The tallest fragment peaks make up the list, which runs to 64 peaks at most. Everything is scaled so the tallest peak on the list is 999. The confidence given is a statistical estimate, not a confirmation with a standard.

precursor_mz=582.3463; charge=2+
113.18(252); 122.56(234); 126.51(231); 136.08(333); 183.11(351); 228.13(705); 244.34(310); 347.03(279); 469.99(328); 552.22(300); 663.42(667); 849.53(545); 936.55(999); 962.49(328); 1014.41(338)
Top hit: LNSSVQLAGLR(+6), 85%
Modifications: a heavy SILAC label on R11 | Formula: C43[13C]6H88N16O16 | Calculated monoisotopic mass: 1162.6765 Da | Error: +1.3 ppm | Bonds covered: 3 of 10 | Protein match: Armadillo repeat-containing X-linked protein 3 (ARMCX3, Q9UH62) | Observed mass: 1162.678 Da
Explained peaks: 663.42: y6, 849.53: y8, 936.55: y9, 228.13: b2

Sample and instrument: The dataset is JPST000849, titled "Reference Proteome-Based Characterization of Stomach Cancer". organism=Homo sapiens. Sample details: strain: MKN-45; material: cells; health: stomach cancer; fraction: fraction 7. Peptides were produced with trypsin as the protease. Which instrument and fragmentation? Q Exactive and HCD.